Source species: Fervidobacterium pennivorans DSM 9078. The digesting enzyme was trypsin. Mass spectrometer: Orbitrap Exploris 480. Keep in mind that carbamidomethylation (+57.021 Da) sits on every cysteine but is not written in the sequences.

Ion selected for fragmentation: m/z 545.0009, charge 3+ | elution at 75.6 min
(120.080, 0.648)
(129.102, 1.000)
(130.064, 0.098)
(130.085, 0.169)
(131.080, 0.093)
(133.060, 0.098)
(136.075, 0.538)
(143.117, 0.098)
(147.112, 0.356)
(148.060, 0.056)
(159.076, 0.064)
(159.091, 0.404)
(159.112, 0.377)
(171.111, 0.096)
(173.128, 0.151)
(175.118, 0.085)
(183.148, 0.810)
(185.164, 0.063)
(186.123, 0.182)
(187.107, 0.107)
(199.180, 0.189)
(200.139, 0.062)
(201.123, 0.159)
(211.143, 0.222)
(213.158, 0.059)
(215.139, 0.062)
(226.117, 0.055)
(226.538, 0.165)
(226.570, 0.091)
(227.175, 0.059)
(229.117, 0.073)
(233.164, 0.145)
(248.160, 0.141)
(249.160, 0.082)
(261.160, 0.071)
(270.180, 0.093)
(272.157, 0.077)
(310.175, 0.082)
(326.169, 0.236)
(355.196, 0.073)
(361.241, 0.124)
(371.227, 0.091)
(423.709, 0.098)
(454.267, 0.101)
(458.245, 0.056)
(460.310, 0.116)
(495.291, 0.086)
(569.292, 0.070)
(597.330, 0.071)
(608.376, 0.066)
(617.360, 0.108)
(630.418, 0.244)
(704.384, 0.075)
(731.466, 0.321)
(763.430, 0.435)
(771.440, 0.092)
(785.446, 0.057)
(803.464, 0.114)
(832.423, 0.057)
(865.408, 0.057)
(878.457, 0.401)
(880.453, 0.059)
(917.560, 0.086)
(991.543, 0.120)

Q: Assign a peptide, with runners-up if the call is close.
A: IFKEVVSVTGIVLTK
ID confidence: high

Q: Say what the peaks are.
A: F immonium at 120.080 | y(1)-H2O at 129.102 | y(1)-NH3 at 130.085 | y(1) at 147.112 | b(3)-H2O 2+ at 186.123 | a(2) at 233.164 | y(2) at 248.160 | b(2) at 261.160 | internal GIV at 270.180 | internal TGI at 272.157 | y(3) at 361.241 | internal VTGI at 371.227 | y(4) at 460.310 | b(5) at 617.360 | y(6) at 630.418 | y(7) at 731.466 | b(7)-H2O at 785.446 | b(7) at 803.464 | y(9) at 917.560

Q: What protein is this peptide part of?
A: Signal recognition particle receptor FtsY (ftsY, H9UEZ5), residues 233 to 247.

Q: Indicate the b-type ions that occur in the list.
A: b2, b5 and b7.

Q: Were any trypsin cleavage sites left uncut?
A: 1 in total, after K3.

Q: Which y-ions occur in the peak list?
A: y1, y2, y3, y4, y6, y7 and y9.